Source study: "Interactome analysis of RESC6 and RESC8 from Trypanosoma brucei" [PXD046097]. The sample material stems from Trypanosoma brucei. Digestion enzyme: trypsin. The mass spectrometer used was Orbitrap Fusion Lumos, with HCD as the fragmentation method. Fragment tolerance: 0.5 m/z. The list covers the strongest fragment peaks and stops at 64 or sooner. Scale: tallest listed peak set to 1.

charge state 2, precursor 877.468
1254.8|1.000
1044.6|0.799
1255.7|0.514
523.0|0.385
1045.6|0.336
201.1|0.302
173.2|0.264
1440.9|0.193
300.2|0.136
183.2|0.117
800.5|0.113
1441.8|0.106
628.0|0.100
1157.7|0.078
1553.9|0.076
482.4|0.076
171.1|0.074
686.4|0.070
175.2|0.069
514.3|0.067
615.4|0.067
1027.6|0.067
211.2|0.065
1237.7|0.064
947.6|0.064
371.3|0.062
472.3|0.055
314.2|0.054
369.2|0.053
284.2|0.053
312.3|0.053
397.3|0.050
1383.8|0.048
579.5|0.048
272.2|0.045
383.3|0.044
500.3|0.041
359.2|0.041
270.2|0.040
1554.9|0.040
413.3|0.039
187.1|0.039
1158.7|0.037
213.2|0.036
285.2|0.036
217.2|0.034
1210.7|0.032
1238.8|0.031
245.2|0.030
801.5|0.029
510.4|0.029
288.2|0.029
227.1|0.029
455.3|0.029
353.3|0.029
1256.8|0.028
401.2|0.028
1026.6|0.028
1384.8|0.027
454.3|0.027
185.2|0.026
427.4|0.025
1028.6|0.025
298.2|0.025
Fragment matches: y1 175.2; y2 312.3; y3 413.3; y4 514.3; y5 615.4; y6 686.4; y7 800.5; y8 947.6; y9 1044.6; y9^2+ 523.0; y10 1157.7; y11 1254.8; y11^2+ 628.0; y12 1383.8; y13 1440.9; y14 1553.9; b2 201.1; b3 314.2; b4 371.3; b5 500.3; y9-18 1026.6; y9-17 1027.6; y11-17 1237.7; b2-18 183.2; b4-18 353.3; b5-18 482.4; a2 173.2; a5 472.3; y7 isotope 801.5; y9-17 isotope 1028.6; y9 isotope 1045.6; y10 isotope 1158.7; y11-17 isotope 1238.8; y11 isotope 1255.7; y12 isotope 1384.8; y13 isotope 1441.8; y14 isotope 1554.9
Peptide candidates:
  TVLGEPLPFNATTTHR, probability 0.99
Modifications: none; Elemental formula: C78H124N22O24; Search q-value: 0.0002; Protein's organism: Trypanosoma brucei; Neutral mass: 1752.921 Da; Residues the ladder does not order: T1-V2